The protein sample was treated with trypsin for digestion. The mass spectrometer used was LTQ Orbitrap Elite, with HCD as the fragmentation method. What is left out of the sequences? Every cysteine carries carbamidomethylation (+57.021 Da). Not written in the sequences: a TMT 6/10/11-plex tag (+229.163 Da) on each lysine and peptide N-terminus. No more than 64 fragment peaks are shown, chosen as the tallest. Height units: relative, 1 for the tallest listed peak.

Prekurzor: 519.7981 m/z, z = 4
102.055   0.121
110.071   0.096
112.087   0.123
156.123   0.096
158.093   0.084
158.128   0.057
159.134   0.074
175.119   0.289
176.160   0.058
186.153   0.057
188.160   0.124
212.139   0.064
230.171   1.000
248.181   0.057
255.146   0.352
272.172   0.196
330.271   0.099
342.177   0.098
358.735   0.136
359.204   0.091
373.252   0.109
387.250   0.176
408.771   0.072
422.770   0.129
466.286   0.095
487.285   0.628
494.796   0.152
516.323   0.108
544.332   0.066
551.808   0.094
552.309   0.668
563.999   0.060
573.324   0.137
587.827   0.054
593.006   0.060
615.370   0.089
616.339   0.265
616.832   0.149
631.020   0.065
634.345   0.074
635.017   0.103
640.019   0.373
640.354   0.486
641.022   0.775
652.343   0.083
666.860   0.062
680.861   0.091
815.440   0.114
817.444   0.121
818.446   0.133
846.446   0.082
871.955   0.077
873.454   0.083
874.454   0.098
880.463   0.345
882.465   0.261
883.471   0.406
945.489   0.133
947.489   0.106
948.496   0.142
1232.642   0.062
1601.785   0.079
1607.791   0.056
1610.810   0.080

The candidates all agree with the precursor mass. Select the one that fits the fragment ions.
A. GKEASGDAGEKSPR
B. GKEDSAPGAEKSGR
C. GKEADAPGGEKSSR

A
How many b and y ions does each candidate match? 17 for A, 3 for B and 6 for C.

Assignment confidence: 0.99
Fragment assignments: 175.119 (y1) | 272.172 (y2) | 359.204 (y3) | 358.735 (y4++) | 487.285 (y7++) | 1232.642 (y10) | 616.832 (y10++) | 652.343 (y11++) | 387.250 (b3++) | 422.770 (b4++) | 466.286 (b5++) | 494.796 (b6++) | 552.309 (b7++) | 587.827 (b8++) | 616.339 (b9++) | 680.861 (b10++) | 573.324 (b11+++) | 158.093 (y1-NH3) | 255.146 (y2-NH3) | 342.177 (y3-NH3) | 544.332 (int GEK) | 615.370 (int AGEK) | 102.055 (immonium E) | 112.087 (immonium R-NH3) | 230.171 (cleaved tag)